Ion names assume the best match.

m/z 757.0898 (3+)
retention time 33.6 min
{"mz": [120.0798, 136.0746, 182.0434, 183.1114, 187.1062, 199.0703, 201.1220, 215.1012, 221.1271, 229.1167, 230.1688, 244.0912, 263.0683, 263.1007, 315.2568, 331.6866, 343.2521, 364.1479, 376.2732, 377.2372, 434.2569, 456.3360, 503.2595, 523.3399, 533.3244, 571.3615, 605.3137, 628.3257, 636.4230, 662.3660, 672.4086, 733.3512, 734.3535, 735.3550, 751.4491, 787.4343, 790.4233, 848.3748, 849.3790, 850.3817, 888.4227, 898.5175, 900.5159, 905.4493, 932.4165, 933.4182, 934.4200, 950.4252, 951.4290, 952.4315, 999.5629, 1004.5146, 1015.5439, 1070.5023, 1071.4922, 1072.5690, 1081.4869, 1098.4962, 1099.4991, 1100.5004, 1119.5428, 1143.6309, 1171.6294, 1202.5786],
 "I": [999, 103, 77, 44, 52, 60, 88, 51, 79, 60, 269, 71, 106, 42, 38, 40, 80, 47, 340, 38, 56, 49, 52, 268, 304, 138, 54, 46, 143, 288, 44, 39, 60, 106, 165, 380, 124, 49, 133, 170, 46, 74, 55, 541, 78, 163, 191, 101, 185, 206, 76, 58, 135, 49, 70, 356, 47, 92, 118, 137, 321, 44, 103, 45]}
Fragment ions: y1 +K[TMT6plex] at 376.2732 | y2 +F at 523.3399 | y3 +L at 636.4230 | y4 +D at 751.4491 | y5 +F at 898.5175 | y6 +T at 999.5629 | y14+++ at 605.3137 | b1 +[TMT6plex]-I at 343.2521 | b2 +L at 456.3360 | b3 +D at 571.3615 | b4 +T at 672.4086 | b5 +D at 787.4343 | b6 +L at 900.5159 | b7 +D at 1015.5439 | b8 +G at 1072.5690 | b9 +V at 1171.6294 | y12-H2O++ at 790.4233 | a1 at 315.2568 | a9 at 1143.6309 | int(VT-H2O) at 183.1114 | int(VT) at 201.1220 | int(LD) at 229.1167 | int(FD) at 263.1007 | int(TFD) at 364.1479 | Imm-F at 120.0798 | cleaved tag at 230.1688
Sequences that fit:
  [TMT6plex]-ILDTDLDGVVTFDLFK[TMT6plex]: 0.50
  [TMT6plex]-LLDTDLDGVVTFDLFK[TMT6plex]: 0.50
Observed mass: 2268.248 Da

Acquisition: They suggest casein labelled with tandem mass tags (TMT) and measured in four runs, possibly as a method or standard test. The proteins were cleaved with trypsin. Peptide fragmentation: HCD.